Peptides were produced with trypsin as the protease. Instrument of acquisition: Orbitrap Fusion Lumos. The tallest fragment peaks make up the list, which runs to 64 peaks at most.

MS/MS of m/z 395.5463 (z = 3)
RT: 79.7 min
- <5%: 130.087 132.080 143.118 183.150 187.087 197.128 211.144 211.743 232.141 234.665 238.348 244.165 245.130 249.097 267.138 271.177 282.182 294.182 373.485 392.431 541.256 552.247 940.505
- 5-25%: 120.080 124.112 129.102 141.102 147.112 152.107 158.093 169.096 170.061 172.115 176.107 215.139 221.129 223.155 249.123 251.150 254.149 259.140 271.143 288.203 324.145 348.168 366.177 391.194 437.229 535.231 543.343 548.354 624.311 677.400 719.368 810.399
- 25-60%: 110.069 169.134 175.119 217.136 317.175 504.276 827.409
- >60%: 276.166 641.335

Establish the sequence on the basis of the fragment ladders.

The precursor's neutral mass is 1183.617 Da, given m/z 395.5463 and charge 3+.

Series: y; read from: C-terminus; start: water plus a proton (19.018):
y1 175.119: +156.101 = R
y2 276.166: +101.047 = T
y3 391.194: +115.028 = D
y4 504.276: +113.082 = L/I
y5 641.335: +137.059 = H
y6 827.409: +186.074 = W
y7 940.505: +113.096 = L/I
Mass difference, last y ion to MH+: 244.12 = a gap that fits F + P, or L/I + M (order open)

Sequence with mass gaps: <gap 244.12>LWHLDTR. L = Leu or Ile.

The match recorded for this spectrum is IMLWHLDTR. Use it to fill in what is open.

- IM: calculated 244.125, observed 244.12
Calculated mass 1183.617 Da; observed 1183.617 Da.

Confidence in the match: 0.99
Peak identities: imm H = 110.069 | y1-NH3 = 158.093 | y1 = 175.119 | a2 = 217.136 | HL-CO internal = 223.155 | b2 = 245.130 | HL internal = 251.150 | y2-NH3 = 259.140 | y2 = 276.166 | WH internal = 324.145 | HLD internal = 366.177 | y3 = 391.194 | LWH internal = 437.229 | y4 = 504.276 | y5-NH3 = 624.311 | y5 = 641.335 | y6 = 827.409 | y7 = 940.505